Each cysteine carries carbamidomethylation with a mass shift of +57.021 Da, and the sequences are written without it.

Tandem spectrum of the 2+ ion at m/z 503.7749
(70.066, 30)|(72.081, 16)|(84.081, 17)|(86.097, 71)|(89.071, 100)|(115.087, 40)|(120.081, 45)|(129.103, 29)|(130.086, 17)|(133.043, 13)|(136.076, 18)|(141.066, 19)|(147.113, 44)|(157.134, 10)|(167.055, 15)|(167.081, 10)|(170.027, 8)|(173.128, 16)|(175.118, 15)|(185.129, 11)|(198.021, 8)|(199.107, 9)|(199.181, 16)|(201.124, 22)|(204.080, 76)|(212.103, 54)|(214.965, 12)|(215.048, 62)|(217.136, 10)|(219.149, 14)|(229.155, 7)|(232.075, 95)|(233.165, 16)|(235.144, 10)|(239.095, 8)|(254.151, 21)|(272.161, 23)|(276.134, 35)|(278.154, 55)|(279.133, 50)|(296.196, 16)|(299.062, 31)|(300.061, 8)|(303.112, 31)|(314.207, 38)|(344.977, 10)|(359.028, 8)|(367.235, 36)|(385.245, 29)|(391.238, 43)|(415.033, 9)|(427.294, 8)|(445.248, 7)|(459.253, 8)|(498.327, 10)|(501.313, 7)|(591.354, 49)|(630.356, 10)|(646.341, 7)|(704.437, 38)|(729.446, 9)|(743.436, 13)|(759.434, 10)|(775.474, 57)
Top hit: ACAISILMK (prob. 99%)
Modifications: only the fixed ones
Formula: C43H79N11O12S2
Calculated mass: 1005.5351 Da
Error: +0.1 ppm
Peptide ends: one end was not made by the enzyme
Order not fixed by the main ion series: A1-C2, S5-I6
Fragment annotation:
(70.066, 30) "none"|(72.081, 16) "none"|(84.081, 17) "imm. K-NH3"|(86.097, 71) "imm. L/I"|(89.071, 100) "none"|(115.087, 40) "none"|(120.081, 45) "none"|(129.103, 29) "y1-H2O"|(130.086, 17) "y1-NH3"|(133.043, 13) "imm. C(cam)"|(136.076, 18) "none"|(141.066, 19) "none"|(147.113, 44) "y1"|(157.134, 10) "none"|(167.055, 15) "none"|(167.081, 10) "none"|(170.027, 8) "none"|(173.128, 16) "none"|(175.118, 15) "none"|(185.129, 11) "none"|(198.021, 8) "none"|(199.107, 9) "none"|(199.181, 16) "none"|(201.124, 22) "none"|(204.080, 76) "a2"|(212.103, 54) "none"|(214.965, 12) "none"|(215.048, 62) "none"|(217.136, 10) "none"|(219.149, 14) "none"|(229.155, 7) "none"|(232.075, 95) "b2"|(233.165, 16) "none"|(235.144, 10) "none"|(239.095, 8) "none"|(254.151, 21) "internal-AIS-H2O"|(272.161, 23) "internal-AIS"|(276.134, 35) "none"|(278.154, 55) "y2"|(279.133, 50) "none"|(296.196, 16) "internal-ISI-H2O"|(299.062, 31) "none"|(300.061, 8) "none"|(303.112, 31) "b3"|(314.207, 38) "internal-ISI"|(344.977, 10) "none"|(359.028, 8) "none"|(367.235, 36) "none"|(385.245, 29) "internal-AISI"|(391.238, 43) "y3"|(415.033, 9) "none"|(427.294, 8) "internal-ISIL"|(445.248, 7) "internal-SILM"|(459.253, 8) "y8-H2O^2"|(498.327, 10) "none"|(501.313, 7) "none"|(591.354, 49) "y5"|(630.356, 10) "none"|(646.341, 7) "none"|(704.437, 38) "y6"|(729.446, 9) "none"|(743.436, 13) "none"|(759.434, 10) "none"|(775.474, 57) "y7"

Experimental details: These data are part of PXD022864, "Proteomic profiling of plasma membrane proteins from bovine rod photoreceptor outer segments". Organisms in this study: Bos taurus and Mus musculus. Digested with trypsin. Setup: Q Exactive HF, HCD.